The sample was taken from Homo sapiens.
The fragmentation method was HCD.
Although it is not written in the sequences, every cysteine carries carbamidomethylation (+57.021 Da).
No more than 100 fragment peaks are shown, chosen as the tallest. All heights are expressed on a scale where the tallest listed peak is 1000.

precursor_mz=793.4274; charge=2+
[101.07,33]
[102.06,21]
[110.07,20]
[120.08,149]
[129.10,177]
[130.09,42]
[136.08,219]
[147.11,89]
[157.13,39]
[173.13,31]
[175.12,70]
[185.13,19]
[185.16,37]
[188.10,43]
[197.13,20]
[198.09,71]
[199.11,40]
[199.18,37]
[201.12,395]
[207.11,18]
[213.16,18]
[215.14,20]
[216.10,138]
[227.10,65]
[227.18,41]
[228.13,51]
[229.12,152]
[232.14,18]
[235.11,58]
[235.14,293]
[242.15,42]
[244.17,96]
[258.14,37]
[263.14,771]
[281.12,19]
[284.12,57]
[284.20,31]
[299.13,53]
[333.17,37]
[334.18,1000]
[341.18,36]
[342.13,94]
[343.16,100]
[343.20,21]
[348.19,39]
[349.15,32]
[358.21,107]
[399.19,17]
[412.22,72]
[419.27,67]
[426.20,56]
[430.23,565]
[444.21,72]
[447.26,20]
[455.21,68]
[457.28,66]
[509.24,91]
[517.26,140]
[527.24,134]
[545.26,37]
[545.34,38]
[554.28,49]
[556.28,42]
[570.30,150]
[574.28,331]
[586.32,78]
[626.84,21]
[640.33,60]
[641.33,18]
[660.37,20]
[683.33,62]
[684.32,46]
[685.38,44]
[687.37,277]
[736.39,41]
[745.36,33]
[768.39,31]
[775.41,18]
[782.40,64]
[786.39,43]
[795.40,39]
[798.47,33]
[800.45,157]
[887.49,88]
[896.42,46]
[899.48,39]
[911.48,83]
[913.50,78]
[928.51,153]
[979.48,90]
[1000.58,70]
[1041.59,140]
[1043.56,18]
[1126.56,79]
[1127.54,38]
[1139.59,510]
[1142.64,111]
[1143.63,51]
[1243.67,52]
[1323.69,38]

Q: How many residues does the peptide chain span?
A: Residue count: 15.

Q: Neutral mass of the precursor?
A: 1584.840 Da, calculated as (m/z − 1.00728) × 2.

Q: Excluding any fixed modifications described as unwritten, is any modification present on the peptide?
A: The answer is no.

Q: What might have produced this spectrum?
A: DINTTLQILGSPGEK (0.99)

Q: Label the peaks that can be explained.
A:
* 101.07 = imm Q
* 102.06 = imm E
* 129.10 = y1-H2O
* 130.09 = y1-NH3
* 147.11 = y1
* 188.10 = int NT-CO
* 197.13 = int TL-H2O
* 198.09 = int NT-H2O
* 199.18 = int IL-CO
* 201.12 = a2
* 215.14 = int TL
* 216.10 = int NT
* 227.18 = int IL
* 228.13 = int IN
* 229.12 = b2
* 242.15 = int LQ
* 258.14 = y2-H2O
* 284.12 = int PGE
* 284.20 = int ILG
* 299.13 = int GSPG
* 333.17 = y3
* 343.16 = b3
* 343.20 = int TLQ
* 412.22 = y4-H2O
* 426.20 = b4-H2O
* 430.23 = y4
* 444.21 = b4
* 517.26 = y5
* 527.24 = b5-H2O
* 545.26 = b5
* 556.28 = y6-H2O
* 574.28 = y6
* 640.33 = b6-H2O
* 687.37 = y7
* 768.39 = b7-H2O
* 786.39 = b7
* 800.45 = y8
* 899.48 = b8
* 911.48 = y9-NH3
* 928.51 = y9
* 1041.59 = y10
* 1139.59 = b11-NH3
* 1142.64 = y11

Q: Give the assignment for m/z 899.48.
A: mz=899.48; ion=b8; description=the first 8 residues (DINTTLQI), charge 1+

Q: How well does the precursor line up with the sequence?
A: Theory gives m/z 793.4252; the error is then +2.7 ppm.

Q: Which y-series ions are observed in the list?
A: y1, y3, y4, y5, y6, y7, y8, y9, y10 and y11.

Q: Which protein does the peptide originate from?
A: Exportin-4 (XPO4, Q9C0E2), residues 577 to 591.